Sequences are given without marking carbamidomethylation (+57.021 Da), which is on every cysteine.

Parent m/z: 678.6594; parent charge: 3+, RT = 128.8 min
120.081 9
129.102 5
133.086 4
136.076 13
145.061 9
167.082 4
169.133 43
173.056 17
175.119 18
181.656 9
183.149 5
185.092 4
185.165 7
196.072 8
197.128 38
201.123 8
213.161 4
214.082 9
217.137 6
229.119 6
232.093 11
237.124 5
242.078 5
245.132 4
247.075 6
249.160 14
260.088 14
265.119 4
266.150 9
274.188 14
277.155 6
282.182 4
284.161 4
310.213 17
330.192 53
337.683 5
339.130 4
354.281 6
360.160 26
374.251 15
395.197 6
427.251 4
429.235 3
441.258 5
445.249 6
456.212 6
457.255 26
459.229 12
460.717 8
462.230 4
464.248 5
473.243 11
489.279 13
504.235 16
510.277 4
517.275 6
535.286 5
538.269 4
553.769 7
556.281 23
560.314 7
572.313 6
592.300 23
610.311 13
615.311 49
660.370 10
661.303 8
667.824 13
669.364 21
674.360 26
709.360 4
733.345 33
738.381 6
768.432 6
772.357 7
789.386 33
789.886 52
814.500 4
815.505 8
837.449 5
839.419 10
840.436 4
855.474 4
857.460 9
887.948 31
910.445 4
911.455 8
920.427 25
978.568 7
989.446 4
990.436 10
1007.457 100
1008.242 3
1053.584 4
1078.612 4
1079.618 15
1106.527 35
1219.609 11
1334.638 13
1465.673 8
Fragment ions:
y1 +R	175.119
y3 +AK	374.251
y4 +D	489.279
y5 +A	560.314
y6 +N	674.360
y6²⁺	337.683
y7 +D	789.386
y7²⁺	395.197
y8 +M	920.427
y8²⁺	460.717
y9 +S	1007.457
y9²⁺	504.235
y10 +V	1106.527
y10²⁺	553.769
y11 +L	1219.609
y11²⁺	610.311
y12 +D	1334.638
y12²⁺	667.824
y13 +M	1465.673
y13²⁺	733.345
y14²⁺ +I	789.886
y15²⁺ +V	839.419
y16²⁺ +P	887.948
y16³⁺	592.300
b2 +DG	173.056
b3 +S	260.088
b5 +PV	456.212
y7-NH3	772.357
y9-H2O	989.446
y9-NH3	990.436
b3-H2O	242.078
b4-H2O	339.130
a2	145.061
a3	232.093
SP-H2O internal	167.082
PV-CO internal	169.133
SP internal	185.092
VI-CO internal	185.165
PV internal	197.128
DL-CO internal	201.123
VI internal	213.161
IM-CO internal	217.137
DL internal	229.119
IM internal	245.132
MD internal	247.075
SPV-H2O internal	266.150
SPV internal	284.161
PVI internal	310.213
IMD internal	360.160
VIMD internal	459.229
IMDL internal	473.243
PVIMD internal	556.281
PVIMDL internal	669.364
Proposed sequence: DGSPVIMDLVSMDNADAKR - 99%
Mods: none
Monoisotopic mass: 2032.9558 Da
Organism: Mycobacterium tuberculosis
Observed mass: 2032.956 Da

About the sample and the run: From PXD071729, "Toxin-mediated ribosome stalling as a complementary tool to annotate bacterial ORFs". The origin of the sample is Mycobacterium tuberculosis H37Rv. The digestion used trypsin. Tandem mass spectra were obtained on Orbitrap Eclipse.